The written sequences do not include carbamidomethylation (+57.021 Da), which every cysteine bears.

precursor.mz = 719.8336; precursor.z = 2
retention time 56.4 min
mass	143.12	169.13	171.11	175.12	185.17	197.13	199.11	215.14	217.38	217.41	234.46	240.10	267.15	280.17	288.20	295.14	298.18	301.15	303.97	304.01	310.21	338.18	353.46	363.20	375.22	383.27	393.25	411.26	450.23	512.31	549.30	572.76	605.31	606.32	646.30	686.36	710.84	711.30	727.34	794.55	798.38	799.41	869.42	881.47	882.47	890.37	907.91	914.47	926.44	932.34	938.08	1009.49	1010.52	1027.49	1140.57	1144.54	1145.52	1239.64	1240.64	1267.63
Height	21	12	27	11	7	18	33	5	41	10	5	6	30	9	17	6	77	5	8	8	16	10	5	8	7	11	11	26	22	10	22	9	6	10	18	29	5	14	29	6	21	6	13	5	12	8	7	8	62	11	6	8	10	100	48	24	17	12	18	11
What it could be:
#1 FFDDDLHVSTSR (0.99)
Elemental formula: C63H91N17O22
Calculated mass: 1437.6525 Da
Intensity explained: 16%
Backbone bonds with an ion: 8 of 11
Protein match: Retinal rod rhodopsin-sensitive cGMP 3',5'-cyclic phosphodiesterase subunit delta (pde6d, Q6DH83)
Residues: 133-144
Organism: Danio rerio
Order not fixed by the main ion series: D5-L6, T10-S11
Labelled peaks: {"175.12": "y1", "267.15": "a2", "295.14": "b2", "363.20": "y3", "450.23": "y4", "549.30": "y5", "572.76": "y10(2+)", "646.30": "y11(2+)", "686.36": "y6", "890.37": "b7", "914.47": "y8"}

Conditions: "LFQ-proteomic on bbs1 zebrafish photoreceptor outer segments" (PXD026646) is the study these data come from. Origin (species): Danio rerio. Sample conditions: material: photoreceptor outer segments (retina); genotype: bbs1 knockout; time: adult, 5 months; extract: sucrose gradient enriched outer segments. The enzyme used for digestion was trypsin. MS2 spectra: HCD, acquired on Q Exactive HF.